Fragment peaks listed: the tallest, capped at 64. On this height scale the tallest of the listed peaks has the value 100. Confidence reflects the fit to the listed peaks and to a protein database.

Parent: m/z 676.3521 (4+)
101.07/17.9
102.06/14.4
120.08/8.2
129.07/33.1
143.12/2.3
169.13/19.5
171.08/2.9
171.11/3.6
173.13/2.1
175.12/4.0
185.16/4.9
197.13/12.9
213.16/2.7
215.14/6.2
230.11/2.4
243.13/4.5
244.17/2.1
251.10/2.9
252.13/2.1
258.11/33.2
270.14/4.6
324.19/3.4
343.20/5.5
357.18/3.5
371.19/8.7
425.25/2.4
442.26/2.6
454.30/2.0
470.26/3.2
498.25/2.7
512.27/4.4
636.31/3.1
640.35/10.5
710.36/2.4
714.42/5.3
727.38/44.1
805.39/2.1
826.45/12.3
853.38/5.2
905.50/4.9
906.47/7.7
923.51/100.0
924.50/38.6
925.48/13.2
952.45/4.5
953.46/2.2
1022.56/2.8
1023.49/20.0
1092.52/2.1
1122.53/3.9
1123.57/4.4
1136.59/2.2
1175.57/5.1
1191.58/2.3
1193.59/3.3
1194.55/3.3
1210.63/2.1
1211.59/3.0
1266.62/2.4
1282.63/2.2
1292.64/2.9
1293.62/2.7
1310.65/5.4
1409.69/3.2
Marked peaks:
ion	m/z
y_9	923.51
y_7	727.38
b_3	258.11
b_2	129.07
internal-VP-CO	169.13
a_2	101.07
imm E	102.06
internal-VP	197.13
y_8	826.45
y_6	640.35
b_4	371.19
imm F	120.08
y_9-NH3	906.47
a_4	343.20
b_11	1175.57
internal-IV-CO	185.16
y_9-H2O	905.50
y_7 3+	243.13
y_1	175.12
internal-VA	171.11
b_5	470.26
internal-IV	213.16
a_3	230.11
y_7-NH3	710.36
internal-VA-CO	143.12
Ranked matches:
1. GAEIVADTFRDFAVSTVPVSGASHLR	good
Formula: C119H188N34O38 | Error: -1.1 ppm | Share of listed intensity explained: 66% | Backbone bonds with an ion: 10 of 25 | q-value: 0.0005 | Source protein: Putative hydrolase DDAH2 (Ddah2, Q6MG60) | Residues: 148-173

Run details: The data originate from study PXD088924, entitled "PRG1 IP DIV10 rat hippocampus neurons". The sample material stems from Rattus norvegicus. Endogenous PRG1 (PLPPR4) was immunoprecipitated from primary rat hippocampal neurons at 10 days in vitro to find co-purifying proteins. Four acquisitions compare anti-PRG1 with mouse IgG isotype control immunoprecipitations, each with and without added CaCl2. Sample conditions: material: primary hippocampal neurons, immunoprecipitate; time: 10 days in vitro. Enzyme used for proteolysis: trypsin. Acquisition instrument: Q Exactive HF-X. Fragment m/z values are singly charged equivalents where a charge could be assigned, and as recorded otherwise.